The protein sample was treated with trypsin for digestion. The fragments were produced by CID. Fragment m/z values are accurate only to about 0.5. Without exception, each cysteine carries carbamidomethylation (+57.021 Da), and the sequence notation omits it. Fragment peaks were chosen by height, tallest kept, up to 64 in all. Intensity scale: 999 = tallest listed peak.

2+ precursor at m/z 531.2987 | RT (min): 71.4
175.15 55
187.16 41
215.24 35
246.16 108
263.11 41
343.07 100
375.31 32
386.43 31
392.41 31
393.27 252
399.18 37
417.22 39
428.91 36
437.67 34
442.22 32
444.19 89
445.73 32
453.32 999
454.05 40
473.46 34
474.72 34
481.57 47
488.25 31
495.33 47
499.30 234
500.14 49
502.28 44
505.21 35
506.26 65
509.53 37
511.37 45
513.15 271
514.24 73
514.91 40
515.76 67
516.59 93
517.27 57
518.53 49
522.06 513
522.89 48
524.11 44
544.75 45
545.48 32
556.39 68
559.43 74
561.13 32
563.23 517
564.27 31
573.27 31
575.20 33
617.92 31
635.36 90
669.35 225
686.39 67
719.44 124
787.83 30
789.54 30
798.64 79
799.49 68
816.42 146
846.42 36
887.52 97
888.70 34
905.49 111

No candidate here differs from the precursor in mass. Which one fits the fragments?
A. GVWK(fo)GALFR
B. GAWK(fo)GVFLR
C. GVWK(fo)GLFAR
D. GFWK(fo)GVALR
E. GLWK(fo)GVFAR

Option C. Compare the matched b and y ions: 11 for A, 3 for B, 15 for C, 5 for D and 8 for E.

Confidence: 90%
Ion assignments: y1 (175.15), y2 (246.16), b3 (343.07), y3 (393.27), b8(2+) (444.19), y7(2+) (453.32), y4-H2O (488.25), b4 (499.30), b4 13C (500.14), y4 (506.26), parent-H2O(2+) (522.06), b5 (556.39), y5 (563.23), y5 13C (564.27), b6 (669.35), y6 (719.44), b7 (816.42), b8 (887.52), b8 13C (888.70), y7 (905.49)